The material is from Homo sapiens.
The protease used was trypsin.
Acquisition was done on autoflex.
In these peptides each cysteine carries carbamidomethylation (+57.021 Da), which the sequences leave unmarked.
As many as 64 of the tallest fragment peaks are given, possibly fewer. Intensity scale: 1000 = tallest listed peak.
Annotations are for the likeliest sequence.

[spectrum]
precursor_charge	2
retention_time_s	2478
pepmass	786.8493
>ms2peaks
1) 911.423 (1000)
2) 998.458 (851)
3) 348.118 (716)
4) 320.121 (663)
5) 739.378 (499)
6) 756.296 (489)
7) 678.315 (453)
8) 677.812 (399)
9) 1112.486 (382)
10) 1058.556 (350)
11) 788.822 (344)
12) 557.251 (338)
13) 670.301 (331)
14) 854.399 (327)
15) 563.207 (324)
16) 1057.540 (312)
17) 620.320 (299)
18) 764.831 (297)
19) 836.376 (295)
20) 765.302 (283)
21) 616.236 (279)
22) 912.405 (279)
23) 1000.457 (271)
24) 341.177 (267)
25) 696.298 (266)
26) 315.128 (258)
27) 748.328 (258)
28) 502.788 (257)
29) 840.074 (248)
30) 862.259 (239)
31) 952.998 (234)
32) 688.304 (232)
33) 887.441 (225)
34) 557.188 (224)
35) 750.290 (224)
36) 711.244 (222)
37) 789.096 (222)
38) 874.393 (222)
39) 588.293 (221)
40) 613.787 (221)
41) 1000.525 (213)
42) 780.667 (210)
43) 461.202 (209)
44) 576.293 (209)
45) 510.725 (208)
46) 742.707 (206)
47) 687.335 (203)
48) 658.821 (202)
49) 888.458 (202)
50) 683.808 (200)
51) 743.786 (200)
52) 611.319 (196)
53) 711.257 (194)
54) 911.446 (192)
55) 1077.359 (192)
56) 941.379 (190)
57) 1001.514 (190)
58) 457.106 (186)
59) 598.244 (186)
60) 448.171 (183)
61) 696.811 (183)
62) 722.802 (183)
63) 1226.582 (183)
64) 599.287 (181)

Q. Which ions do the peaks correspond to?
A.
y9+	911.423
y10+	998.458
b2+	348.118
a2+	320.121
y7+	739.378
y13++ M+1	678.315
y13++	677.812
y11+	1112.486
y8+	854.399
b3+	461.202
y5+	611.319

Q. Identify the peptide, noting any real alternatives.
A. W[Dioxidation]ELNSGDGAFYGPK, probability 0.90

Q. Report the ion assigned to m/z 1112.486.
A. m/z 1112.486 is due to y11+, that is, the last 11 residues (NSGDGAFYGPK), charge 1+.

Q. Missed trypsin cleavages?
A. None.

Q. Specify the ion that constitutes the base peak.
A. Assignment for m/z 911.423: y9+, i.e. the last 9 residues (GDGAFYGPK), charge 1+.

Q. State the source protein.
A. Threonine--tRNA ligase 1, cytoplasmic (TARS1, P26639), residues 530 to 543.